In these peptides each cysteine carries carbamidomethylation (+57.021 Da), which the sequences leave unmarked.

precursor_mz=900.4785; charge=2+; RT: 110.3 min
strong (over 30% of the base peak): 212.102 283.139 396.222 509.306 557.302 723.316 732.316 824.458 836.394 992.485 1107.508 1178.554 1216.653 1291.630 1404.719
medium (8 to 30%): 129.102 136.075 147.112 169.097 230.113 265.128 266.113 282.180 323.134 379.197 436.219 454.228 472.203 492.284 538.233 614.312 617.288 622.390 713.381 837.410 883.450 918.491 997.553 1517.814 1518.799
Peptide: NPAIILADGVIGQMMEK - 90%
PTMs: none; Error: +5.7 ppm; Bonds covered: 11 of 16; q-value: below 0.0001
What each peak is: 147.112 -> y1, 538.233 -> y4, 723.316 -> y6, 836.394 -> y7, 992.485 -> y9, 1107.508 -> y10, 1178.554 -> y11, 1291.630 -> y12, 1404.719 -> y13, 1517.814 -> y14, 212.102 -> b2, 283.139 -> b3, 396.222 -> b4, 509.306 -> b5, 622.390 -> b6, 129.102 -> y1-H2O, 265.128 -> b3-H2O, 266.113 -> b3-NH3, 379.197 -> b4-NH3, 492.284 -> b5-NH3, 169.097 -> int PA, 282.180 -> int PAI

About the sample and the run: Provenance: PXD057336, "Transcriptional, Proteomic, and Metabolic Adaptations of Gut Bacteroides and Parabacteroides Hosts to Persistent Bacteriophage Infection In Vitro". The proteins had been digested by trypsin. Peptides were fragmented with HCD and the spectra were recorded on Orbitrap Exploris 480.